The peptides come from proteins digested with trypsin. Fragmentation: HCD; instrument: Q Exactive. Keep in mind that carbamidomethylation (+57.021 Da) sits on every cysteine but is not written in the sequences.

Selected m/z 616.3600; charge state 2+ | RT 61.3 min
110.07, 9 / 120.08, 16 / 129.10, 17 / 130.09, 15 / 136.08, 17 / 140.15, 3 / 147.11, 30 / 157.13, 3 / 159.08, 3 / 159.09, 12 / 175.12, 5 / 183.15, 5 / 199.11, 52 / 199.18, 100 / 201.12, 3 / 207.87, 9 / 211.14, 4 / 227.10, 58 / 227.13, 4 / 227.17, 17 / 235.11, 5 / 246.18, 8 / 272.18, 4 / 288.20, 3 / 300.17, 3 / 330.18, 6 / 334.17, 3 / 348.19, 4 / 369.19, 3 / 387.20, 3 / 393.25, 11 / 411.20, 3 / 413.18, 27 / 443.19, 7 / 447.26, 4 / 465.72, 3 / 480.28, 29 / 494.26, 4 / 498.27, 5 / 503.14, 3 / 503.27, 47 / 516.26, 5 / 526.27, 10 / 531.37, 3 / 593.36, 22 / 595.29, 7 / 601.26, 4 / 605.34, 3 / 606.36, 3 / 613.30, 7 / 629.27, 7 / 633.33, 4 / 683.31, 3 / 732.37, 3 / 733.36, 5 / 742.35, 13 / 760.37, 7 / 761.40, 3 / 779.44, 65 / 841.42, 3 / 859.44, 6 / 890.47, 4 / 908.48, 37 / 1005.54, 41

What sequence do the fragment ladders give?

In neutral form, the 2+ precursor at m/z 616.3600 has a mass of 1230.705 Da.

y series, C-terminal end first, starting from the mass of water plus a proton (19.018):
y1 147.11: +128.09 = K
y2 246.18: +99.07 = V
y3 393.25: +147.07 = F
y4 480.28: +87.03 = S
y5 593.36: +113.08 = L/I
y6 779.44: +186.08 = W
y7 908.48: +129.04 = E
y8 1005.54: +97.06 = P
What is left from the last y ion to MH+: 226.17 = maybe L/I + L/I

The steps fix [226.17 Da]PEWLSFVK, where a mass stands for residues that they leave open. Read L as L or I.

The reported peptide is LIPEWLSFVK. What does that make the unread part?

226.17: LI, 226.168 by calculation
The peptide's calculated mass is 1230.701 Da.

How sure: 99%
Assigned peaks:
  199.18 a_2
  779.44 y_6
  227.10 int. PE
  199.11 int. PE-CO
  503.27 y_8^2
  1005.54 y_8
  908.48 y_7
  147.11 y_1
  480.28 y_4
  413.18 int. PEW
  593.36 y_5
  129.10 y_1-H2O
  227.17 b_2
  120.08 immonium F
  130.09 y_1-NH3
  159.09 immonium W
  393.25 y_3
  526.27 int. IPEW
  246.18 y_2
  760.37 int. PEWLSF
  613.30 int. PEWLS
  235.11 int. SF
  183.15 int. IP-CO
  890.47 y_7-H2O
  272.18 int. WL-CO
  494.26 y_8-H2O^2
  447.26 int. LSFV
  211.14 int. IP
  201.12 int. LS
  334.17 int. SFV
  369.19 int. WLS-H2O
  387.20 int. WLS
  300.17 int. WL